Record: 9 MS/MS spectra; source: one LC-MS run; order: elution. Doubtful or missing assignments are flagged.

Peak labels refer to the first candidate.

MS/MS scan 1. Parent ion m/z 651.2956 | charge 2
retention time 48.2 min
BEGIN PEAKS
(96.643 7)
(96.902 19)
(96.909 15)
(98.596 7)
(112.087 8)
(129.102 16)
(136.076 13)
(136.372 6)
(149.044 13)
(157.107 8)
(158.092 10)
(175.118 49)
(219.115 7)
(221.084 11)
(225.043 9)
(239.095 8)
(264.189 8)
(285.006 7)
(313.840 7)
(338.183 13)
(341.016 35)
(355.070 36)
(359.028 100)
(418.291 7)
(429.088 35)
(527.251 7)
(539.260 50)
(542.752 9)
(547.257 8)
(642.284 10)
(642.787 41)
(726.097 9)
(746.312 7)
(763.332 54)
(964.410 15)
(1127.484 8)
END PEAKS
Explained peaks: y1 +R (175.118), y2 +Y (338.183), y4 +SN (539.260), b4 (547.257), b6 +TN[+0.9840] (763.332), b8 +SN (964.410), b9 +Y (1127.484), y1-H2O (157.107), y1-NH3 (158.092), b6-NH3 (746.312), precursor-H2O^2 (642.284), precursor-NH3^2 (642.787), imm R-NH3 (112.087), imm Y (136.076)
Match: RNFETN[+0.9840]SNYR [possible, 60%]

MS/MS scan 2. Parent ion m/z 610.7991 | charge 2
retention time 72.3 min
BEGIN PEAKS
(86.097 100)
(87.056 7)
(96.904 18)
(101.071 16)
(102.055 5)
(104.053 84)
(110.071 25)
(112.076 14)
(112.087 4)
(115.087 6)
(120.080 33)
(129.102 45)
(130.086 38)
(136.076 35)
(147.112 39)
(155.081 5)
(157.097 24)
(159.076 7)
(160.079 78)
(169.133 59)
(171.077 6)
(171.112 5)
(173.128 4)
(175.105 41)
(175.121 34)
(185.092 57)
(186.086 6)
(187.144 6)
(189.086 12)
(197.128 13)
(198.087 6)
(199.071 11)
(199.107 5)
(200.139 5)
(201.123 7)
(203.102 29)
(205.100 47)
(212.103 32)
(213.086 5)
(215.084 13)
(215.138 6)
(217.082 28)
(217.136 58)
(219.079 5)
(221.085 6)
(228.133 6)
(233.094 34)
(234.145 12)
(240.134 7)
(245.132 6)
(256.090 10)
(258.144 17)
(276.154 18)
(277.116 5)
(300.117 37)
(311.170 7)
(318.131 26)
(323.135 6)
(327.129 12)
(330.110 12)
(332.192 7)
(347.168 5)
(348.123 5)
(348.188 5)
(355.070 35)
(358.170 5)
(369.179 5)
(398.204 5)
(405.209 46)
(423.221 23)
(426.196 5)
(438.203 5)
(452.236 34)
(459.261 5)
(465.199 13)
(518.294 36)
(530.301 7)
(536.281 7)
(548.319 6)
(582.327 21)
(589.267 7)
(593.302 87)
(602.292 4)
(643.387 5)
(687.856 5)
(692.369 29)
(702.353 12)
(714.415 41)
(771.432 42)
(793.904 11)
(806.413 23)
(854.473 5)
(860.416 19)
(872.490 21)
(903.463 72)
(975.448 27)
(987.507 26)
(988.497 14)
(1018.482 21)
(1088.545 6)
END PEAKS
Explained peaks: y1 +K (147.112), y2 +S (234.145), y3 +N (348.188), y4 +G (405.209), y5 +L (518.294), y7 +PV (714.415), y8 +G (771.432), y9 +T (872.490), y10 +D (987.507), y11 +T (1088.545), b2 +MT (233.094), b3 +D (348.123), y1-H2O (129.102), y1-NH3 (130.086), y9-H2O (854.473), b2-H2O (215.084), b3-H2O (330.110), a2 (205.100), int. TDT-H2O (300.117), int. TDT (318.131), imm L/I (86.097), imm N (87.056), imm M (104.053)
Match: MTDTGPVLGNSK picked at isotope +1 [probable, 90%]
Chemical formula: C50H86N14O19S | Theoretical neutral mass: 1218.5914 Da | Matched intensity: 35% | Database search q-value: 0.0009 | Residues whose order the peaks leave open: P6-V7

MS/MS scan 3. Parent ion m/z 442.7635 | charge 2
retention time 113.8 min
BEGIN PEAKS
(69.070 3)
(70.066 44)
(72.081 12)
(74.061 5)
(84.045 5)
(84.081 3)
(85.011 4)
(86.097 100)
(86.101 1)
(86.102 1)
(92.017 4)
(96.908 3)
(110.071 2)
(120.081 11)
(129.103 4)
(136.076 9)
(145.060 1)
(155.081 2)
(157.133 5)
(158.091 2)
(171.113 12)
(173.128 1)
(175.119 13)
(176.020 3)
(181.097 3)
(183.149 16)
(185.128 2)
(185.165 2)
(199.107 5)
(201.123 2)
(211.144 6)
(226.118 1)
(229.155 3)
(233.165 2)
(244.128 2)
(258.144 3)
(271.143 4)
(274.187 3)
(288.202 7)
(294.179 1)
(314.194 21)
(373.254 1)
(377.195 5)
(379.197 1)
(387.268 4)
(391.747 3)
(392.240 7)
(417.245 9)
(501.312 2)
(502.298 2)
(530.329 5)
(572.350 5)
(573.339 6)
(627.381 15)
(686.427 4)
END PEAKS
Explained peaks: y1 +R (175.119), y2 +V (274.187), y3 +L (387.268), y4 +N[+0.9840] (502.298), y5 +A (573.339), y7^2 +PL (392.240), b2 +TP (199.107), y1-NH3 (158.091), b2-H2O (181.097), b3-H2O (294.179), a1 (74.061), a2 (171.113), int. LA-CO (157.133), int. PL-CO (183.149), int. LA (185.128), int. PL (211.144), imm P (70.066), imm V (72.081), imm L/I (86.097)
Match: TPLAN[+0.9840]LVR [unlikely, 30%] / TPLAN[+0.9840]IVR [unlikely, 30%] / TPIAN[+0.9840]LVR [unlikely, 30%]
Mass alone cannot separate the I and L versions.

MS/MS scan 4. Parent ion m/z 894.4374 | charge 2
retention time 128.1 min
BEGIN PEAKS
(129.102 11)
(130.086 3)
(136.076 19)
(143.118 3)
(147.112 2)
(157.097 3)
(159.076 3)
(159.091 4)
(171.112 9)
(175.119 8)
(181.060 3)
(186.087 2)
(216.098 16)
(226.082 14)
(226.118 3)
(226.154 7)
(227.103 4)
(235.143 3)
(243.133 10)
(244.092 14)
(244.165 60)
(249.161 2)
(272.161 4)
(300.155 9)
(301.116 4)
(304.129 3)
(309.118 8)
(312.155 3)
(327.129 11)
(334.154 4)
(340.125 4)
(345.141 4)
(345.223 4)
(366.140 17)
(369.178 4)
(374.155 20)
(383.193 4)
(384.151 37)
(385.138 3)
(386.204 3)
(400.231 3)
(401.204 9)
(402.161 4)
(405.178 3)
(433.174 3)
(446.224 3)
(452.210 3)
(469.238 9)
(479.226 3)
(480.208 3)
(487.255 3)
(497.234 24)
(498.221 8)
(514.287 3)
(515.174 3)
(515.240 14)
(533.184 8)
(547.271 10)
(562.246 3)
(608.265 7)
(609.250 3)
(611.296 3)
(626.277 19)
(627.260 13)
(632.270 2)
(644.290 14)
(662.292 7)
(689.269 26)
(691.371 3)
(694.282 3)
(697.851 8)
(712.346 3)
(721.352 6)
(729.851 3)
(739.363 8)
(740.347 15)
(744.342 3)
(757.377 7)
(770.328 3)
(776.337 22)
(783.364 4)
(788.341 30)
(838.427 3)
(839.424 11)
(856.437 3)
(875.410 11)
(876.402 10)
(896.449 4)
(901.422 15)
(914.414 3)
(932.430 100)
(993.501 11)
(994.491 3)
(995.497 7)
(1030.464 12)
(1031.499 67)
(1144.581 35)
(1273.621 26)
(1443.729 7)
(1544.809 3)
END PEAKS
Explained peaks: no assignments
Match: none found

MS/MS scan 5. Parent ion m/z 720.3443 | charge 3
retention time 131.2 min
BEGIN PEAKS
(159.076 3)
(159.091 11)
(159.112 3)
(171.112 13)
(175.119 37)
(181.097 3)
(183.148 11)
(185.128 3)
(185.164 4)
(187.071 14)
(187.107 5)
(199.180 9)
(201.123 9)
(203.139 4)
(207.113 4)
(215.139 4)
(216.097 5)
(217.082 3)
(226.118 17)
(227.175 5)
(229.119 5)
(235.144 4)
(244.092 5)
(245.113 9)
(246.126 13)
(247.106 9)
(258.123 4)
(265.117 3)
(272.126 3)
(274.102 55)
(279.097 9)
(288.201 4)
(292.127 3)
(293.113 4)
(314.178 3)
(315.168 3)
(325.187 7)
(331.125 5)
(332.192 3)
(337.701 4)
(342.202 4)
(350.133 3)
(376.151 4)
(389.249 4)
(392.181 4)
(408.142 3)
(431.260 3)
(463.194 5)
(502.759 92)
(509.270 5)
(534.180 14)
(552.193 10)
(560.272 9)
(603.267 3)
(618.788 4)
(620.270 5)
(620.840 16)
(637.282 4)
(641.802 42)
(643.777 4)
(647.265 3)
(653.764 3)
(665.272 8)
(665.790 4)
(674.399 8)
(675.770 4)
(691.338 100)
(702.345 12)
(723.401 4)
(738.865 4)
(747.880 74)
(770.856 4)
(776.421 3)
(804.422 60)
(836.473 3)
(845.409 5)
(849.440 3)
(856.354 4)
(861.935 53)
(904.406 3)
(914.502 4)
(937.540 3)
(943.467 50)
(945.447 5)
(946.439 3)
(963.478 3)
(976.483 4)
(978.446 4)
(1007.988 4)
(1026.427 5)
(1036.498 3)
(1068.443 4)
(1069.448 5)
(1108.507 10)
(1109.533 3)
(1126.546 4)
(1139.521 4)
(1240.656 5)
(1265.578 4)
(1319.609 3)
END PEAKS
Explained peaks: no assignments
Match: unidentified

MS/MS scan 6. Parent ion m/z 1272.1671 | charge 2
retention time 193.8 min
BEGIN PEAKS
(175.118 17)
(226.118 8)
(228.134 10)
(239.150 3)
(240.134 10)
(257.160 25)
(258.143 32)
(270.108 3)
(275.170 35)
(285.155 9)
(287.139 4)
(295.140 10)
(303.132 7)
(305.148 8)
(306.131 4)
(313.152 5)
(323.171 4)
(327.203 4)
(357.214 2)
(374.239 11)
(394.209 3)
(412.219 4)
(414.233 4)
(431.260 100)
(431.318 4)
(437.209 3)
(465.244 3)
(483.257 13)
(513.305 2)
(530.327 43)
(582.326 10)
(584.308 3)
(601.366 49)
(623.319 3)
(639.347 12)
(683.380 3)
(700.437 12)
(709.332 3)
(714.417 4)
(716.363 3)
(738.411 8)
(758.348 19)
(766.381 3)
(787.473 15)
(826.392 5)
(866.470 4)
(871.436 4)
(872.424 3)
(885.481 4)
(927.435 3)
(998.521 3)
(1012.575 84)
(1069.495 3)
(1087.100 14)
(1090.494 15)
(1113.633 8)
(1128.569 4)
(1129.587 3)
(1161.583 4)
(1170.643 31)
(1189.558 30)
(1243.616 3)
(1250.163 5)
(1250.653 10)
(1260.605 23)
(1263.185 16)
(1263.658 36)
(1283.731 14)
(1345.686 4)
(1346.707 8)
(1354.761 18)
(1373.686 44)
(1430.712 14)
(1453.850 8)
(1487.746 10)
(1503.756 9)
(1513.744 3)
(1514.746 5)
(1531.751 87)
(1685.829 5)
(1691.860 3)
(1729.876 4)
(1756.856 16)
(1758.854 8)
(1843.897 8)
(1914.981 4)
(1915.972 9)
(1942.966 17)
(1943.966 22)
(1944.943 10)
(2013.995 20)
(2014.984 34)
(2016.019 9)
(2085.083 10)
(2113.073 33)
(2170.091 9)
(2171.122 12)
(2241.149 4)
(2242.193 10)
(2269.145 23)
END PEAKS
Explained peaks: y2 +QK (275.170), y3 +V (374.239), y4 +G (431.260), y5 +V (530.327), y6 +A (601.366), y7 +V (700.437), y8 +S (787.473), y11 +PGA (1012.575), y12 +T (1113.633), y13 +G (1170.643), y14 +L (1283.731), y15 +A (1354.761), y16 +V (1453.850), y22^2 (1087.100), b7 (826.392), b8 +T (927.435), b9 +Y (1090.494), b10 +V (1189.558), b11 +A (1260.605), b12 +L (1373.686), b13 +G (1430.712), b14 +T (1531.751), b14^2 (766.381), b16 +PG (1685.829), b17 +A (1756.856), b18 +S (1843.897), b19 +V (1942.966), b20 +A (2013.995), b21 +V (2113.073), b22 +G (2170.091), b23 +V (2269.145), y2-H2O (257.160), y2-NH3 (258.143), y3-NH3 (357.214), y4-NH3 (414.233), y5-NH3 (513.305), b14-H2O (1513.744), b14-NH3 (1514.746), a12 (1345.686), a14 (1503.756), a19 (1914.981), a21 (2085.083), precursor-NH3^2 (1263.658), int. PGA (226.118), int. VQ (228.134), int. GVQ (285.155), int. GTPG (313.152), int. VAVG (327.203), int. PGASV (412.219), int. PGASVA (483.257), b19+i (1943.966), b20+i (2014.984)
Match: C[+57.0215]LN[-17.0265]GLRETYVALGTPGASVAVGVQK [likely, 70%]

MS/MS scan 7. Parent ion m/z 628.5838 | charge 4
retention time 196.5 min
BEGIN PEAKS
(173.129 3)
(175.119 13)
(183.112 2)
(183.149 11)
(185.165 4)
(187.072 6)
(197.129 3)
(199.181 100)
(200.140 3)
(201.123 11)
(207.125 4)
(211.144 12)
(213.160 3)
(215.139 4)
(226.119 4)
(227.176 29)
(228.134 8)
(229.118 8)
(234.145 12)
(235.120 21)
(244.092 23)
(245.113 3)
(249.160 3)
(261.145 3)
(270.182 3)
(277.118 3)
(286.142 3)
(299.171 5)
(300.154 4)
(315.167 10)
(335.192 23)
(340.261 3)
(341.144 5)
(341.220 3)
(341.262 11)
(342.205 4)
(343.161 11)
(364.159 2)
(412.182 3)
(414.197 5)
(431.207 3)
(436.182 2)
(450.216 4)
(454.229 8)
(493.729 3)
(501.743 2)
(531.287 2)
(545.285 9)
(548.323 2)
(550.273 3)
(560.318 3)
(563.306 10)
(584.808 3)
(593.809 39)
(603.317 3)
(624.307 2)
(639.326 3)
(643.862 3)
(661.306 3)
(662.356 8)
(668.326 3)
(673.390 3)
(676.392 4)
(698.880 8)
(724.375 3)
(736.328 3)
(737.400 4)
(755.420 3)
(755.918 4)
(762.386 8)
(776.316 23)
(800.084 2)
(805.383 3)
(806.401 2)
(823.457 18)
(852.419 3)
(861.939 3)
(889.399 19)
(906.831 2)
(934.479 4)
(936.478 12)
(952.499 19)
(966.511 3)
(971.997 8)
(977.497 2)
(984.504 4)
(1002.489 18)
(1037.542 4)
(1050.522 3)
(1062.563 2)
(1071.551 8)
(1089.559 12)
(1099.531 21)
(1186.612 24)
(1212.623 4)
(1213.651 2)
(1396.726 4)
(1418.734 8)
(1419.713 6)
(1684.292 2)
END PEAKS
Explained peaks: y2 +SK (234.145), y3 +T (335.192), y4 +D (450.216), y5 +L (563.306), y6 +I (676.392), y7 +F (823.457), y8 +E (952.499), y9 +H (1089.559), y9^2 (545.285), y10 +P (1186.612), y10^2 (593.809), y12^2 +PL (698.880), y13^2 +I (755.420), y16^2 +PQD[+21.9819] (936.478), y17^2 +A (971.997), y21^3 (762.386), y22^3 +L (800.084), b2 +LL (227.176), b3 +D (342.205), b10 (1002.489), b12 +IP (1212.623), y8-H2O (934.479), y9-H2O (1071.551), y10-H2O^2 (584.808), b18-NH3^2 (966.511), a2 (199.181), int. IP-CO (183.149), int. DA (187.072), int. LD-CO (201.123), int. PH-CO (207.125), int. IP (211.144), int. PQ (226.119), int. AGV (228.134), int. LD (229.118), int. PH (235.120), int. DAG (244.092), int. EF (277.118), int. AGVA (299.171), int. LDA (300.154), int. DAGV (343.161), int. PHE (364.159), int. PHEFIL (737.400), y13^2+i (755.918)
Match: LLDAGVAPQDIPLPHEFILDTSK with a sodium ion in place of a proton (+21.982 Da); the site is not settled [probable, 90%]

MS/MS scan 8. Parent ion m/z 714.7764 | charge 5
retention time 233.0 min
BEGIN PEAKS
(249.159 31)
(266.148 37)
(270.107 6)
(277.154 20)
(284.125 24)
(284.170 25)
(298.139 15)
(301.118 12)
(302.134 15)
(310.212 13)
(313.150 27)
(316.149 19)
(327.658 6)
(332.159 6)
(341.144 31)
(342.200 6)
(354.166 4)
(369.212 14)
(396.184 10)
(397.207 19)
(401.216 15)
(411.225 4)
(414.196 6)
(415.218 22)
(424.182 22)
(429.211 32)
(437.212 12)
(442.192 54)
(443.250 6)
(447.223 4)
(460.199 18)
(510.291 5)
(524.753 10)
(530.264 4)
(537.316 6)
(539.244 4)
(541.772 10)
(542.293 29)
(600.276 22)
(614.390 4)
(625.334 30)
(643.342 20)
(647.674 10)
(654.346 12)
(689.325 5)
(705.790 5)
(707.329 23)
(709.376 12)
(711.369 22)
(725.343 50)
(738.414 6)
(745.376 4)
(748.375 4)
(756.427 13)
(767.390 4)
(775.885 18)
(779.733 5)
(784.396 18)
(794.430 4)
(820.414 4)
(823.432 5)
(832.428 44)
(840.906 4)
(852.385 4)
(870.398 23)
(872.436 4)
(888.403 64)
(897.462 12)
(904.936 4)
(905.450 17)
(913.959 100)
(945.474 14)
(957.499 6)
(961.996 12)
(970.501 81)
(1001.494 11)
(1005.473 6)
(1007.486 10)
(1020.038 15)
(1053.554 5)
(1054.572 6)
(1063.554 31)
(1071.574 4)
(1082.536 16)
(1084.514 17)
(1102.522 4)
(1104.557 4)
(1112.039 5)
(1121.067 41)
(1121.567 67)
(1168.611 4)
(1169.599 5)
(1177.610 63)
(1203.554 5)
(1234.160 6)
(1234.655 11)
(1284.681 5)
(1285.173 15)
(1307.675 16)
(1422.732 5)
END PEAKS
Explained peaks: y2 +HK (284.170), y10^2 (654.346), y11^2 +N (711.369), y12^2 +E (775.885), y13^2 +L (832.428), y14^2 +Y (913.959), y15^2 +I (970.501), y16^2 +V (1020.038), y17^2 +S (1063.554), y17^3 (709.376), y18^2 +D (1121.067), y19^2 +L (1177.610), y20^2 +I (1234.160), y21^2 +T (1284.681), y23^2 +YI (1422.732), b5 (460.199), b8 +PPA (725.343), b9 +Y (888.403), b10 +I (1001.494), b11 +T (1102.522), y12-NH3^2 (767.390), y13-H2O^2 (823.432), y14-NH3^2 (905.450), y15-NH3^2 (961.996), y17-H2O^2 (1054.572), y19-H2O^2 (1168.611), b3-H2O (270.107), b4-H2O (341.144), b5-H2O (442.192), b6-H2O (539.244), b8-H2O (707.329), b9-H2O (870.398), b11-H2O (1084.514), int. PPA (266.148), int. LDS-H2O (298.139), int. DSV (302.134), int. LDS (316.149), int. PAY (332.159), int. ILD (342.200), int. PPAY (429.211), int. PPAYI (542.293), int. PPAYIT (643.342), y18^2+i (1121.567), y20^2+i (1234.655), y21^2+i (1285.173)
Match: ETGATPPAYITILDSVIYLENPKHYEKQLHK picked at isotope +1 [probable, 85%]
Chemical formula: C164H254N40O49 | Theoretical neutral mass: 3567.8613 Da | Matched intensity: 66% | Residues whose order the peaks leave open: E1-T5, P6-A8, P22-L29, H30-K31

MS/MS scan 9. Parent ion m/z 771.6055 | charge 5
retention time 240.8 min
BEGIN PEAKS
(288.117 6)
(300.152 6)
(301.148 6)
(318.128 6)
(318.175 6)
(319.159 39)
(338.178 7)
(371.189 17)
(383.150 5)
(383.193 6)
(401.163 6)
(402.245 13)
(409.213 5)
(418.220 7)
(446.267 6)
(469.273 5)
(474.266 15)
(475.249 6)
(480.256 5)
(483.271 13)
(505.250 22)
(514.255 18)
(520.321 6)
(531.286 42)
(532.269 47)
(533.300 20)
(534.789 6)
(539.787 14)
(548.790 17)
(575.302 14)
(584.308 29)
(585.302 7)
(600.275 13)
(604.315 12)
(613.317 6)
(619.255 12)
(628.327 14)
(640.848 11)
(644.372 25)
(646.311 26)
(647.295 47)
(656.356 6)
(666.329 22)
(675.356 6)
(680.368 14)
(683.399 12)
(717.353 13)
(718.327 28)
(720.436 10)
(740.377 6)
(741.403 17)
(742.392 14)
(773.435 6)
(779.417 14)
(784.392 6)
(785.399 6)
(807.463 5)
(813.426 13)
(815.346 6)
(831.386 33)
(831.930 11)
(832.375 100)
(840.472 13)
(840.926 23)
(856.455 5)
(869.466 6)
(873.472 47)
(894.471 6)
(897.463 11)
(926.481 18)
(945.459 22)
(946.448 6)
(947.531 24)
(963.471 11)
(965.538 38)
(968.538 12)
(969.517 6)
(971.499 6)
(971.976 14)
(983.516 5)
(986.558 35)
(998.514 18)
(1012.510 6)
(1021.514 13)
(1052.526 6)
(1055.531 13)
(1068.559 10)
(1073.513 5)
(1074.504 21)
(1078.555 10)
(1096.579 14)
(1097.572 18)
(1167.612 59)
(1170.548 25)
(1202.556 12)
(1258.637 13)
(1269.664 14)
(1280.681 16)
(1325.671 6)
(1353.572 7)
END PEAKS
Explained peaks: y3 +N[+0.9840]GK (319.159), y4 +V (418.220), y5 +G (475.249), y6 +G (532.269), y7 +N (646.311), y8 +A (717.353), y9 +N (831.386), y11 +EI (1073.513), y19^2 (971.499), b5 (520.321), b7 +SL (720.436), b8 +S (807.463), b10 +GT (965.538), b10^2 (483.271), b11 +M (1096.579), b11^2 (548.790), b12 +A (1167.612), b12^2 (584.308), b13 +I (1280.681), b13^2 (640.848), b23^3 (785.399), b25^2 +LA (1269.664), y3-H2O (301.148), y17-H2O^2 (869.466), y20-NH3^2 (1012.510), y21-H2O^2 (1068.559), b10-H2O (947.531), b10-H2O^2 (474.266), b11-H2O (1078.555), b11-H2O^2 (539.787), b12-H2O^2 (575.302), b14-H2O^2 (675.356), b17-H2O^2 (840.926), b18-H2O^2 (897.463), int. SET (318.128), int. LHS (338.178), int. IQE (371.189)
Match: VGILHSLSGTMAISETTLVDAEKLAIQEINANGGVN[+0.9840]GK picked at isotope +2 [possible, 55%] / VGILHSLSGTMAISETTLVDAEKLAIQEINAN[+0.9840]GGVNGK picked at isotope +2 [unlikely, 35%]

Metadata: The biological material was derived from Phormidium sp. OSCR. Sample details: material: cell pellet; treatment: 13C-bicarbonate (2% 13C); setting: stirred photobioreactor, 16:8 h light:dark. Digestion of the proteins employed trypsin. Peptides were fragmented with HCD and the spectra were recorded on Q Exactive.